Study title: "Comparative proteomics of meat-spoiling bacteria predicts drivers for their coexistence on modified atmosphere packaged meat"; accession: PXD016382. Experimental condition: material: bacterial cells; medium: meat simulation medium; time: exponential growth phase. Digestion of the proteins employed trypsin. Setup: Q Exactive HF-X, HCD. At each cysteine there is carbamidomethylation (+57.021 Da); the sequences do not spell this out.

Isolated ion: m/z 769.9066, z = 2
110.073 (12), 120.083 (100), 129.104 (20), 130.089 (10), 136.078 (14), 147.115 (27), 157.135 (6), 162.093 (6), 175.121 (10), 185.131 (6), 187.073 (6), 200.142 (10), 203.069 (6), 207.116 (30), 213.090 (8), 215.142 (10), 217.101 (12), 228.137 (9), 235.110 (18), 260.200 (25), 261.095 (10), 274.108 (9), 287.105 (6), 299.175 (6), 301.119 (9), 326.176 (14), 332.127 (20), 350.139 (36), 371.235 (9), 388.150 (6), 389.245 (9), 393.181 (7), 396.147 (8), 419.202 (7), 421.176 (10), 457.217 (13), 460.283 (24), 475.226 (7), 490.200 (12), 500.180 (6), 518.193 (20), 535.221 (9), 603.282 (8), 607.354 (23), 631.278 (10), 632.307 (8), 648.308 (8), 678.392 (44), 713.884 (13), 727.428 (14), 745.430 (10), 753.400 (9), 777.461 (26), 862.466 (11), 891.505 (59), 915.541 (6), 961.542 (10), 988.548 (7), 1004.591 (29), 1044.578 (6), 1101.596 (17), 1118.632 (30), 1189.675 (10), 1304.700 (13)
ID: FSDANLNVAFAEIK
Conf.: high, 99%
Modifications: none
Chemical formula: C70H107N17O22
Precursor mass error: +13.6 ppm
Bonds covered: 12 of 13
Observed mass: 1537.799 Da
Order not shown by the fragments: F1-S2
Peak labels: 120.083: immonium F, 129.104: y1-H2O+, 130.089: y1-NH3+, 147.115: y1+, 187.073: internal-DA, 200.142: internal-NL-CO, 203.069: internal-SD, 207.116: a2+, 217.101: b2-H2O+, 228.137: internal-NL, 235.110: b2+, 260.200: y2+, 274.108: internal-SDA, 299.175: internal-ANL, 301.119: internal-DAN, 332.127: b3-H2O+, 350.139: b3+, 371.235: y3-H2O+, 388.150: internal-SDAN, 389.245: y3+, 393.181: a4+, 421.176: b4+, 460.283: y4+, 518.193: b5-NH3+, 535.221: b5+, 607.354: y5+, 631.278: b6-NH3+, 648.308: b6+, 678.392: y6+, 777.461: y7+, 891.505: y8+, 1004.591: y9+, 1118.632: y10+, 1189.675: y11+, 1304.700: y12+